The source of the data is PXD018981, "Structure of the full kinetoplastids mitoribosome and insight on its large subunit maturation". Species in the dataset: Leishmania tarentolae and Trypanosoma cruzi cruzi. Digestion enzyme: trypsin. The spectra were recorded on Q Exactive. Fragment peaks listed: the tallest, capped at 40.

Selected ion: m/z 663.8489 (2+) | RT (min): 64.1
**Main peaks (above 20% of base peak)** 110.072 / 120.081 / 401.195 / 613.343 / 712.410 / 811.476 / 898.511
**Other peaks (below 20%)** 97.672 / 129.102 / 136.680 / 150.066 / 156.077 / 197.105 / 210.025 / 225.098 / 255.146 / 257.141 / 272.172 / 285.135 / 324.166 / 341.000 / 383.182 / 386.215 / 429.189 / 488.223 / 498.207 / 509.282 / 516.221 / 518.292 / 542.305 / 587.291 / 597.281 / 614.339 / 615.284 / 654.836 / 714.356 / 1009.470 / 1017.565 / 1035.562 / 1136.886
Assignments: 272.172 [y2 +PR] | 386.215 [y3 +N] | 542.305 [y5 +GV] | 613.343 [y6 +A] | 712.410 [y7 +V] | 811.476 [y8 +V] | 898.511 [y9 +S] | 1035.562 [y10 +H] | 518.292 [y10^2] | 429.189 [b4] | 516.221 [b5 +S] | 615.284 [b6 +V] | 714.356 [b7 +V] | 255.146 [y2-NH3] | 1017.565 [y10-H2O] | 509.282 [y10-H2O^2] | 498.207 [b5-H2O] | 597.281 [b6-H2O] | 401.195 [a4] | 488.223 [a5] | 587.291 [a6] | 197.105 [HS-CO internal] | 225.098 [HS internal] | 257.141 [FH-CO internal] | 285.135 [FH internal] | 324.166 [HSV internal] | 110.072 [immonium H] | 120.081 [immonium F]
Top candidate: GSFHSVVAGVNPR
Confidence: 99%
Modified residues: none
Molecular formula: C58H91N19O17
Calculated mass: 1325.6840 Da
Precursor error: -0.6 ppm
Explained intensity: 90%
Bond coverage: 8 of 12
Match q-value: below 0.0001
Species: Leishmania tarentolae
Neutral mass: 1325.683 Da